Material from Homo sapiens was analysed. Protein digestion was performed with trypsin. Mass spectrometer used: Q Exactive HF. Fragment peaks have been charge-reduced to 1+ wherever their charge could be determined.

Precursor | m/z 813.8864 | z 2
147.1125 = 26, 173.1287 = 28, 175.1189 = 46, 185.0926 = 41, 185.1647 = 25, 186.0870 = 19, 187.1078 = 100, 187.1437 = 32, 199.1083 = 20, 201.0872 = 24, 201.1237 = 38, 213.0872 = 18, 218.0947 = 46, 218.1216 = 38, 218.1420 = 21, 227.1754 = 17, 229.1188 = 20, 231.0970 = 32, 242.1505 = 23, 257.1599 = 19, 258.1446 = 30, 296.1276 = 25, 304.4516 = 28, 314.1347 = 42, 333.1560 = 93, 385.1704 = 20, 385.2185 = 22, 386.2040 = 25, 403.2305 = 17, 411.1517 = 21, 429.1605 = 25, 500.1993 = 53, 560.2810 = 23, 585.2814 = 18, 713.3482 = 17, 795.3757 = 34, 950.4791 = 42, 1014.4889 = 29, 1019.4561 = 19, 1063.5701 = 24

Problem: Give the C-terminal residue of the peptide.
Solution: Residue: lysine (K).

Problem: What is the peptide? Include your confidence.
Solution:
- DPTDALSYM[Oxidation]TIQQK (0.99)

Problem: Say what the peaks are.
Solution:
* 147.11 = y(1) +K
* 403.23 = y(3) +QQ
* 1014.49 = y(8)
* 213.09 = b(2) +DP
* 314.13 = b(3) +T
* 429.16 = b(4) +D
* 500.20 = b(5) +A
* 257.16 = y(2)-18
* 258.14 = y(2)-17
* 385.22 = y(3)-18
* 386.20 = y(3)-17
* 296.13 = b(3)-18
* 411.15 = b(4)-18
* 185.09 = a(2)
* 385.17 = int(PTDA)

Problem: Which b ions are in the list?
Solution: b2, b3, b4 and b5.